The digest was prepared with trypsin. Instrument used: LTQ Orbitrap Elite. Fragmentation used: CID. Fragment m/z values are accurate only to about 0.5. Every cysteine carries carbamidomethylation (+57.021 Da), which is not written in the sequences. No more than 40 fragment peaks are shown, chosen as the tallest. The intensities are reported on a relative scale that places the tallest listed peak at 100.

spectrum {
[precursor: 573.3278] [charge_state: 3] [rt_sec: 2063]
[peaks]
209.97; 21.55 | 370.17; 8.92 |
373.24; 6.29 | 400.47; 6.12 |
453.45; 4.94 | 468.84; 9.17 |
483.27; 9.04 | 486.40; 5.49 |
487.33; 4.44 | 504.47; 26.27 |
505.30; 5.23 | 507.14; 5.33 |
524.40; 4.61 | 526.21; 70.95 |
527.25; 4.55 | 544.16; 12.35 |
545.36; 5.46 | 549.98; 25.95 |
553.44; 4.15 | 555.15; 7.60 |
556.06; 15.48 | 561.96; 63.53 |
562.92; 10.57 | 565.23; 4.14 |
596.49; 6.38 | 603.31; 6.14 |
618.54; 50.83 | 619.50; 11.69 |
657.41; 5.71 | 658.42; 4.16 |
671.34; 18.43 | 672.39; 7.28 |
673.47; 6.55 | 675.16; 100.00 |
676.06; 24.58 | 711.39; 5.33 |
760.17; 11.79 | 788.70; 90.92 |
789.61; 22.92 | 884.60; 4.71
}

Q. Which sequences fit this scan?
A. AAGK(ac)LLDAHKGQLPTR
Probability correct: 99%

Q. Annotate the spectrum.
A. 675.16 y12(2+); 788.70 y14(2+); 526.21 y14(3+); 561.96 y10(2+); 618.54 y11(2+); 504.47 y9(2+); 549.98 y15(3+); 671.34 y6; 760.17 y13(2+); 468.84 y8(2+); 483.27 b5; 370.17 b4; 672.39 y6 isotope; 596.49 b6; 373.24 y3; 400.47 y7(2+); 486.40 y4; 711.39 b7; 524.40 b10(2+)